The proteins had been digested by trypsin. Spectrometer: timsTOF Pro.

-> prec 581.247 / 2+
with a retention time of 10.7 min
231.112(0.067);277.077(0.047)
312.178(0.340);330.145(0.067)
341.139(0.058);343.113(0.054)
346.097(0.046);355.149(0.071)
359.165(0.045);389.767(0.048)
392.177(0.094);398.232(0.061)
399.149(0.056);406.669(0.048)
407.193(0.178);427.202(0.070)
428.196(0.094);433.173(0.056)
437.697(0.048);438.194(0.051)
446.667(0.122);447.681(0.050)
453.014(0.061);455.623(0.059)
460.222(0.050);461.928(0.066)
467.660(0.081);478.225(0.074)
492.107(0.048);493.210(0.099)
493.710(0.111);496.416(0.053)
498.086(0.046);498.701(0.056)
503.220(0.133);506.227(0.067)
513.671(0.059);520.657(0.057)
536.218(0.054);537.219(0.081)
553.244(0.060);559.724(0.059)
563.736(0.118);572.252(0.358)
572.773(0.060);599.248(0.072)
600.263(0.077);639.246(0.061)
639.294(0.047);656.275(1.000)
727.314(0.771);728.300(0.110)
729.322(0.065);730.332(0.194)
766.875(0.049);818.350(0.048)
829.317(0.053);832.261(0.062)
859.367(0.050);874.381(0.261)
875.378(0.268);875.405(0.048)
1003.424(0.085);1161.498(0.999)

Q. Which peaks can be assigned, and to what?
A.
  312.178 y2
  427.202 y3
  599.248 y5
  656.275 y6
  727.314 y7
  874.381 y8
  437.697 y8^2
  1003.424 y9
  506.227 b5
  639.246 y6-NH3
  493.210 y9-H2O^2
  1161.498 precursor
  493.710 y9-H2O^2 M+1
  875.378 y8 M+1

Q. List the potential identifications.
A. GTEFAGGDDHR
Match confidence: high

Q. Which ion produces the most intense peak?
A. Assignment for m/z 656.275: y6, i.e. the last 6 residues (GGDDHR), charge 1+.